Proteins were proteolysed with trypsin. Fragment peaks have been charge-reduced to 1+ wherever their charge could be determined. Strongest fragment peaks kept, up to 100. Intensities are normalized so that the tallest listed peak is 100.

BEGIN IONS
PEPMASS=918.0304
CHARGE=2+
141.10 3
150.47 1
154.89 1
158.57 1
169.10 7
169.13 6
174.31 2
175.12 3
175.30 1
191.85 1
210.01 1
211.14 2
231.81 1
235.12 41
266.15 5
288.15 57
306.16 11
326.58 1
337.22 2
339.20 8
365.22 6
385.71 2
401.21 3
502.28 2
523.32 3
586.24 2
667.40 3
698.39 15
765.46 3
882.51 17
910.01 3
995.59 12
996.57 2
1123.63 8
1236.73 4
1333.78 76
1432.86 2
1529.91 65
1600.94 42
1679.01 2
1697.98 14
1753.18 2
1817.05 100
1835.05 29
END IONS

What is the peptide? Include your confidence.
HPAPVPLQIALPSLPER
Estimated probability: 0.99
Alternatives: none

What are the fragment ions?
141.10 (internal-PA-CO), 169.10 (internal-PA), 175.12 (y1+), 211.14 (internal-PL), 235.12 (b2+), 266.15 (internal-PAP), 288.15 (b3-H2O+), 306.16 (b3+), 339.20 (internal-PLQ), 365.22 (internal-PAPV), 401.21 (y3+), 502.28 (b5+), 523.32 (internal-PLQIA), 667.40 (y12++), 698.39 (y6+), 765.46 (y14++), 882.51 (y8+), 995.59 (y9+), 1236.73 (y11+), 1333.78 (y12+), 1432.86 (y13+), 1529.91 (y14+), 1600.94 (y15+), 1697.98 (y16+), 1835.05 (precursor+)

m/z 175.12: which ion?
m/z 175.12 corresponds to y1+, i.e. the last residue (R), charge 1+.

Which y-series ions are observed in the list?
y1, y3, y6, y8, y9, y11, y12, y13, y14, y15 and y16.

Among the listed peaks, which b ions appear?
b2, b3 and b5.